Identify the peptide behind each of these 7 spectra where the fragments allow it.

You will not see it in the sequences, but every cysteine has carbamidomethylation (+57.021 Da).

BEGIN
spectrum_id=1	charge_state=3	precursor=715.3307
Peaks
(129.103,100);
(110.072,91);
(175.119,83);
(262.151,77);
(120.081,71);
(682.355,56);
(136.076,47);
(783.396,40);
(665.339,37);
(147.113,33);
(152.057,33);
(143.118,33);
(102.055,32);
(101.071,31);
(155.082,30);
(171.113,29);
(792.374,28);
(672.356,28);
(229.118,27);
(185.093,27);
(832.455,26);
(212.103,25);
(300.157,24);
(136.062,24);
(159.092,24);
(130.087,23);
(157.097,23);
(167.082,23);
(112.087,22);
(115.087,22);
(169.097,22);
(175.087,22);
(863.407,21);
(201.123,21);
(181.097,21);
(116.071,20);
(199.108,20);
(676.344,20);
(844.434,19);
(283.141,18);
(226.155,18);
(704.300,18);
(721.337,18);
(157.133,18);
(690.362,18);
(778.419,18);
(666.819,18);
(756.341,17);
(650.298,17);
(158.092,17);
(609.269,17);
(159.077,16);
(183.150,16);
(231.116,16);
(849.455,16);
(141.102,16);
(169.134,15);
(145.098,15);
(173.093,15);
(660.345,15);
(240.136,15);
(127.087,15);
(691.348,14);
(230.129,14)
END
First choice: VSLDLNKGNPY[Phospho]AAAMESQR (tentative, 45%) or VS[Phospho]LDLNKGNPYAAAMESQR (tentative, 45%)
Too few site-determining ions to place the modification firmly.
Fragment ions, taking the likeliest candidate:
| m/z | ion |
|---|---|
| 175.119 | y1 |
| 650.298 | y5 |
| 721.337 | y6 |
| 792.374 | y7 |
| 863.407 | y8 |
| 158.092 | y1-NH3 |
| 704.300 | y6-NH3 |
| 169.097 | b2-H2O |
| 101.071 | immonium Q |
| 102.055 | immonium E |
| 112.087 | immonium R-NH3 |
| 136.076 | immonium Y |

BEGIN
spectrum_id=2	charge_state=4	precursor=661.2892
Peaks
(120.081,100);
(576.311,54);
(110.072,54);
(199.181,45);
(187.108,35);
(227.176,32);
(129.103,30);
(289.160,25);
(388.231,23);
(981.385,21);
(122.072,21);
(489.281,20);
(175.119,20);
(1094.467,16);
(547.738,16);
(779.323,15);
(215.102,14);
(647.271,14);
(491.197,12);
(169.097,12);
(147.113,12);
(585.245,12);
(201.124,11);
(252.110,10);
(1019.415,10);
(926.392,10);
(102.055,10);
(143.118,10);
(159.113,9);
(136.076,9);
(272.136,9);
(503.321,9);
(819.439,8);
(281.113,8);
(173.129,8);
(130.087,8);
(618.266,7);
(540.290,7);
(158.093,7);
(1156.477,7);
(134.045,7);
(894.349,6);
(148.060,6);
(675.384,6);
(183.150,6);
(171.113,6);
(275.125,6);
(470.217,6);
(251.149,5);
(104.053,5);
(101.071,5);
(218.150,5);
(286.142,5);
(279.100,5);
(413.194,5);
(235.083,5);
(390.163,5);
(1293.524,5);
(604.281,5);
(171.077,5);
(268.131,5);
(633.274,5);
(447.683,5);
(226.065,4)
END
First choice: DRNYS[Phospho]NATDHHPSTFGSVSTVGGR (fair, 70%) or DRNYSNAT[Phospho]DHHPSTFGSVSTVGGR (speculative, 25%)
Too few site-determining ions to place the modification firmly.
Fragment ions, taking the likeliest candidate:
| m/z | ion |
|---|---|
| 175.119 | y1 |
| 289.160 | y3 |
| 388.231 | y4 |
| 489.281 | y5 |
| 576.311 | y6 |
| 675.384 | y7 |
| 819.439 | y9 |
| 272.136 | b2 |
| 275.125 | b4²⁺ |
| 158.093 | y1-NH3 |
| 618.266 | b5-H3PO4 |
| 1019.415 | b9-H3PO4 |
| 1156.477 | b10-H3PO4 |
| 1293.524 | b11-H3PO4 |
| 647.271 | b11-H3PO4²⁺ |
| 159.113 | int SV-CO |
| 169.097 | int SV-H2O |
| 173.129 | int TV-CO |
| 187.108 | int SV |
| 201.124 | int TV |
| 268.131 | int PST-H2O |
| 286.142 | int PST |
| 491.197 | int TDHH |
| 110.072 | immonium H |
| 120.081 | immonium F |
| 136.076 | immonium Y |

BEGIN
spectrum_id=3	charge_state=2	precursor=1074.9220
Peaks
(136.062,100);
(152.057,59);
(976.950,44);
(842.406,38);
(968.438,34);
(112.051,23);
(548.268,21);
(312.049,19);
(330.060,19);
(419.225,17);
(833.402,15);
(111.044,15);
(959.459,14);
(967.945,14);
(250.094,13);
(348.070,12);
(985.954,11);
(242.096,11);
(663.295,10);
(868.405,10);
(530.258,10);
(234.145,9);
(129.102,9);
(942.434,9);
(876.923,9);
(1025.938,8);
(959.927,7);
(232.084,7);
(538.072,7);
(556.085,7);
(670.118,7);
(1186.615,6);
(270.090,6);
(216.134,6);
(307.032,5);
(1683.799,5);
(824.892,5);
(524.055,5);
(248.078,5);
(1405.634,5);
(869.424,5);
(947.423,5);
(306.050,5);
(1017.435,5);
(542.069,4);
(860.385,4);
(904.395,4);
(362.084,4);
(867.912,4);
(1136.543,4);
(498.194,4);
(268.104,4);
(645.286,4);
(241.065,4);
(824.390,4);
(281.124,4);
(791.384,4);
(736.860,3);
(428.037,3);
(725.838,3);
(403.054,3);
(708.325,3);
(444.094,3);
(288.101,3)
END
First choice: S[Phospho]MS[Phospho]PNGNDRAPAKDEGQSK (firm, 99%)
Fragment ions:
| m/z | ion |
|---|---|
| 234.145 | y2 |
| 419.225 | y4 |
| 548.268 | y5 |
| 663.295 | y6 |
| 791.384 | y7 |
| 1186.615 | y11 |
| 736.860 | y14²⁺ |
| 1683.799 | y16 |
| 842.406 | y16²⁺ |
| 129.102 | y1-H2O |
| 216.134 | y2-H2O |
| 530.258 | y5-H2O |
| 645.286 | y6-H2O |
| 833.402 | y16-H2O²⁺ |
| 876.923 | y17-H3PO4²⁺ |
| 1025.938 | p-H3PO4²⁺ |
| 498.194 | int PNGND |

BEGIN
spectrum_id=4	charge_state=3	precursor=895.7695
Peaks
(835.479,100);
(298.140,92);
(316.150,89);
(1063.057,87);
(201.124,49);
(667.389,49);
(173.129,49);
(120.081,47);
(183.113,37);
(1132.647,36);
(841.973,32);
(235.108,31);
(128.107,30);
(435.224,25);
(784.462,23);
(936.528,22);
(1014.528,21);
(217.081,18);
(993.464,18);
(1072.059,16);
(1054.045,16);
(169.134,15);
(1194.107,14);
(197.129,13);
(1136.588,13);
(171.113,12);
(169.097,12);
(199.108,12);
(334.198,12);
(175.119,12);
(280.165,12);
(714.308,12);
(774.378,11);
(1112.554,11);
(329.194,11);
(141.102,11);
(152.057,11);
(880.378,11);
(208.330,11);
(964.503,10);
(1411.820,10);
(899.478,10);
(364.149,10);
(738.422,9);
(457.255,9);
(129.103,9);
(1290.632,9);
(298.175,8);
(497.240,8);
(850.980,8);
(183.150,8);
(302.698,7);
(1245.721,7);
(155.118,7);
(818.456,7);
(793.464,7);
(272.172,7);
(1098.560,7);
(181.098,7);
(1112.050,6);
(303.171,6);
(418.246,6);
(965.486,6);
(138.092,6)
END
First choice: VTDFPTEDDRPS[Phospho]LPVTPAPIQGPR (good, 95%)
Fragment ions:
| m/z | ion |
|---|---|
| 175.119 | y1 |
| 272.172 | y2 |
| 329.194 | y3 |
| 457.255 | y4 |
| 667.389 | y6 |
| 334.198 | y6²⁺ |
| 738.422 | y7 |
| 835.479 | y8 |
| 418.246 | y8²⁺ |
| 936.528 | y9 |
| 1132.647 | y11 |
| 1245.721 | y12 |
| 1112.050 | y20²⁺ |
| 201.124 | b2 |
| 316.150 | b3 |
| 818.456 | y8-NH3 |
| 1411.820 | y14-H3PO4 |
| 784.462 | y15-H3PO4²⁺ |
| 841.973 | y16-H3PO4²⁺ |
| 899.478 | y17-H3PO4²⁺ |
| 1014.528 | y19-H3PO4²⁺ |
| 1063.057 | y20-H3PO4²⁺ |
| 1136.588 | y21-H3PO4²⁺ |
| 1194.107 | y22-H3PO4²⁺ |
| 183.113 | b2-H2O |
| 298.140 | b3-H2O |
| 173.129 | a2 |
| 141.102 | int PA-CO |
| 169.097 | int PA |
| 169.134 | int PV-CO |
| 171.113 | int PT-CO |
| 181.098 | int PT-H2O |
| 197.129 | int PV |
| 199.108 | int PT |
| 217.081 | int TD |
| 280.165 | int PVT-H2O |
| 298.175 | int PVT |
| 364.149 | int TDF |
| 714.308 | int PTEDDR |
| 120.081 | immonium F |
| 1112.554 | y20²⁺ M+1 |

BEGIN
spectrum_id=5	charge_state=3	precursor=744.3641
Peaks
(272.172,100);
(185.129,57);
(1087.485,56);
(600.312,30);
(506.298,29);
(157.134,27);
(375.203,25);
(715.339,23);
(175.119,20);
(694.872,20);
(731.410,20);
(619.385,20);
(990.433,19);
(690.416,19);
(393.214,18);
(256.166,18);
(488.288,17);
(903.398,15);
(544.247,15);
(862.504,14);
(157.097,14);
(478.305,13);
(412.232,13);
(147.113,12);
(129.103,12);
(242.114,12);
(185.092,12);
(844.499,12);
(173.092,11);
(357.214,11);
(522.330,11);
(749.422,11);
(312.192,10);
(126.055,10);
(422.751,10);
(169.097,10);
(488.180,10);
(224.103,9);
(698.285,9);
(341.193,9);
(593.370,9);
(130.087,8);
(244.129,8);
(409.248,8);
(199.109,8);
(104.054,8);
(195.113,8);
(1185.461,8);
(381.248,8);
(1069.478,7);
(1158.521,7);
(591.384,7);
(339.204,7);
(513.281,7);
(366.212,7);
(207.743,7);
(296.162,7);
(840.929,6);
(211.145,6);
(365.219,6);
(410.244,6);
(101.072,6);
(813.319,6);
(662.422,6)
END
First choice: IAATPPPTIIAPSGMDSTAS[Phospho]PR (firm, 99%)
Fragment ions:
| m/z | ion |
|---|---|
| 175.119 | y1 |
| 272.172 | y2 |
| 698.285 | y6 |
| 813.319 | y7 |
| 1185.461 | y11 |
| 185.129 | b2 |
| 256.166 | b3 |
| 357.214 | b4 |
| 749.422 | b8 |
| 862.504 | b9 |
| 341.193 | y3-H3PO4 |
| 412.232 | y4-H3PO4 |
| 513.281 | y5-H3PO4 |
| 600.312 | y6-H3PO4 |
| 715.339 | y7-H3PO4 |
| 903.398 | y9-H3PO4 |
| 990.433 | y10-H3PO4 |
| 1087.485 | y11-H3PO4 |
| 544.247 | y11-H3PO4²⁺ |
| 1158.521 | y12-H3PO4 |
| 339.204 | b4-H2O |
| 731.410 | b8-H2O |
| 844.499 | b9-H2O |
| 157.134 | a2 |
| 157.097 | int PS-CO |
| 169.097 | int AP |
| 173.092 | int AT |
| 185.092 | int PS |
| 195.113 | int PP |
| 199.109 | int TP |
| 224.103 | int PSG-H2O |
| 242.114 | int PSG |
| 244.129 | int AAT |
| 296.162 | int TPP |
| 312.192 | int PTI |
| 393.214 | int TPPP |
| 409.248 | int PPTI |
| 488.180 | int PSGMD |
| 506.298 | int PPPTI |
| 522.330 | int PPTII |
| 593.370 | int PPTIIA |
| 619.385 | int PPPTII |
| 104.054 | immonium M |

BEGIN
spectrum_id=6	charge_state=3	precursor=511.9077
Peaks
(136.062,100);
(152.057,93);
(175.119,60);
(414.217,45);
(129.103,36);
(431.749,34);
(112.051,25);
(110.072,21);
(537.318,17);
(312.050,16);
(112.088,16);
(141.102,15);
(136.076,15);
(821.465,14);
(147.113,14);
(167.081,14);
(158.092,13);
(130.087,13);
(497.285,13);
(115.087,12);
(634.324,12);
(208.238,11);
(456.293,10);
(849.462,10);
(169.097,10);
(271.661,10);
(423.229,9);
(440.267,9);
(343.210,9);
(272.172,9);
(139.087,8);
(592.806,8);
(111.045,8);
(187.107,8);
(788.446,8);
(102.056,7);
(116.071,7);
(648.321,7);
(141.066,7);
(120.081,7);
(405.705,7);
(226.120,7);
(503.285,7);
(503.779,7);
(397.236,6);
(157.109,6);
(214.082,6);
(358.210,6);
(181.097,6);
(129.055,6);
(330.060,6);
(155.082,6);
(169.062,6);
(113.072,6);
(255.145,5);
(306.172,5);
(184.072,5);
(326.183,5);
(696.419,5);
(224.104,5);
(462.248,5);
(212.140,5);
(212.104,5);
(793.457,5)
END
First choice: APT[Phospho]GENELRQPNK (good, 90%)
Fragment ions:
| m/z | ion |
|---|---|
| 147.113 | y1 |
| 358.210 | y3 |
| 592.806 | y10²⁺ |
| 169.097 | b2 |
| 129.103 | y1-H2O |
| 130.087 | y1-NH3 |
| 634.324 | y11-H3PO4²⁺ |
| 141.102 | a2 |
| 102.056 | immonium E |
| 112.088 | immonium R-NH3 |

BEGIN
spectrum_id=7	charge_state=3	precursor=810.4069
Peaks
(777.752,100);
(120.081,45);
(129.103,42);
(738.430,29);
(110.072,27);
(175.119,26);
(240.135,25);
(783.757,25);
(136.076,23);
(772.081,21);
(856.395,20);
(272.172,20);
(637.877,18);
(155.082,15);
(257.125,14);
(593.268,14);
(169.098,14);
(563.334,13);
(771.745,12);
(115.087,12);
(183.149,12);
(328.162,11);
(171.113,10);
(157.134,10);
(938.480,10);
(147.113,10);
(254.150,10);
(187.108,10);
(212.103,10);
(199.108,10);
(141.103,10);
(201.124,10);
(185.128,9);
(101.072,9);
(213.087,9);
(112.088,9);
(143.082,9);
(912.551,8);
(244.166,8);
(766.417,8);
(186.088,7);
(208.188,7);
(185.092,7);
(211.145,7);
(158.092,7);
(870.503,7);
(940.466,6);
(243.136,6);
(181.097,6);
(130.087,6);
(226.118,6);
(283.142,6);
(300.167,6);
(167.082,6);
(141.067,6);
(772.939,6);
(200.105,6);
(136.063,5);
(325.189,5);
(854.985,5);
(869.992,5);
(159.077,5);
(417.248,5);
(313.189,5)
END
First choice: YGSERPPS[Phospho]PGYTKPIRPPPPR (good, 90%)
Fragment ions:
| m/z | ion |
|---|---|
| 175.119 | y1 |
| 272.172 | y2 |
| 563.334 | y5 |
| 738.430 | y13²⁺ |
| 593.268 | b5 |
| 158.092 | y1-NH3 |
| 912.551 | y8-NH3 |
| 772.939 | y14-H3PO4²⁺ |
| 869.992 | y16-H3PO4²⁺ |
| 856.395 | b8-H3PO4 |
| 777.752 | p-H3PO4³⁺ |
| 112.088 | immonium R-NH3 |
| 136.076 | immonium Y |

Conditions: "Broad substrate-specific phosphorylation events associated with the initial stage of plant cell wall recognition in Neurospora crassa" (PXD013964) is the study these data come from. The origin of the sample is Neurospora crassa. Proteins were proteolysed with trypsin. These spectra were measured on Q Exactive.